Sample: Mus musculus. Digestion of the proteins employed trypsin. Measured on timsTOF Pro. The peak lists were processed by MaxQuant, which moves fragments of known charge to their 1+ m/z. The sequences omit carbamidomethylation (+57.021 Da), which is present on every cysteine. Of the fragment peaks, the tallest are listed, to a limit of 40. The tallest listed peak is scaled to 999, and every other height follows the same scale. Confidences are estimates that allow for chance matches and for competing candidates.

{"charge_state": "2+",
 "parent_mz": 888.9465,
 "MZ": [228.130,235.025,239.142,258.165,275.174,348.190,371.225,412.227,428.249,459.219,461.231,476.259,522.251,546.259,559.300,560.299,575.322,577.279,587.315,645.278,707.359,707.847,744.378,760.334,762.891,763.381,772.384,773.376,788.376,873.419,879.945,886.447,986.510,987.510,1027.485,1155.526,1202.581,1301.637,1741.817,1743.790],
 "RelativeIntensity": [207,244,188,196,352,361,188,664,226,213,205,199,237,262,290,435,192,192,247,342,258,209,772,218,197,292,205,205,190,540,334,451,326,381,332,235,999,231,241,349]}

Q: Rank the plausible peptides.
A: YALQVSELEGQFHQK
Estimated confidence: 0.99

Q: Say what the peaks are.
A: 275.174 (y(2) +QK) | 412.227 (y(3) +H) | 559.300 (y(4) +F) | 744.378 (y(6) +GQ) | 873.419 (y(7) +E) | 986.510 (y(8) +L) | 1202.581 (y(10) +SE) | 1301.637 (y(11) +V) | 348.190 (b(3) +YAL) | 476.259 (b(4) +Q) | 575.322 (b(5) +V) | 762.891 (y(13)-H2O++) | 763.381 (y(13)-NH3++) | 459.219 (b(4)-NH3) | 773.376 (b(7)-H2O) | 879.945 (p-H2O++) | 428.249 (int. LQVS) | 987.510 (y(8) isotope)

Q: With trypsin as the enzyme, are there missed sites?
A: There are none.

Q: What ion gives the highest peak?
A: Assignment for m/z 1202.581: y(10), i.e. the last 10 residues (SELEGQFHQK), charge 1+.